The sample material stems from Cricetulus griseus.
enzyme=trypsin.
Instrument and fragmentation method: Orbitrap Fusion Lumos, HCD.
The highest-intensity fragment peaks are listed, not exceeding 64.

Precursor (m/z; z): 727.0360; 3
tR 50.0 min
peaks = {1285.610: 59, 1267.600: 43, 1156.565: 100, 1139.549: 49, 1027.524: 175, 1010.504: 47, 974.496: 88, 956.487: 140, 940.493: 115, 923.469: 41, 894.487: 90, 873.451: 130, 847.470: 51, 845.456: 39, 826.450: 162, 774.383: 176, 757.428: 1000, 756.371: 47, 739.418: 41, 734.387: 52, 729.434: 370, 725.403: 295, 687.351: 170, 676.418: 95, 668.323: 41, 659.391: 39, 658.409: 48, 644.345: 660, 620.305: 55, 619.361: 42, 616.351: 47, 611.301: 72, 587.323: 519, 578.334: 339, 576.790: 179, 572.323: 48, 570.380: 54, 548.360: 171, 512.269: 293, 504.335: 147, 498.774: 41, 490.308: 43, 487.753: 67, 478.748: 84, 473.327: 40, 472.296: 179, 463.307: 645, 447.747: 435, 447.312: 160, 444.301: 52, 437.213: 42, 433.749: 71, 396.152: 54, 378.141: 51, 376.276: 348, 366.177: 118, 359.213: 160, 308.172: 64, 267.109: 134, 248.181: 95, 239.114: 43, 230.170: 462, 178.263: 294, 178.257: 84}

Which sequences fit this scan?
[+229.1629]-EIN[+0.9840]GIHEESNTFDSK[+229.1629]
Assignment confidence: very high, 99%

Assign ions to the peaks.
230.170 cleaved tag
239.114 internal HE-CO
267.109 internal HE
308.172 internal GIH
359.213 b1
376.276 y1
378.141 internal HEE-H2O
396.152 internal HEE
437.213 internal GIHE
444.301 a2
447.747 b6^2+
463.307 y2
472.296 b2
512.269 b7^2+
576.790 b8^2+
578.334 y3
587.323 b3
611.301 b9-H2O^2+
616.351 a4
620.305 b9^2+
644.345 b4
668.323 b10-H2O^2+
725.403 y4
729.434 a5
739.418 b5-H2O
757.428 b5
826.450 y5
894.487 b6
923.469 y6-NH3
940.493 y6
1010.504 y7-NH3
1027.524 y7
1139.549 y8-NH3
1156.565 y8
1267.600 y9-H2O
1285.610 y9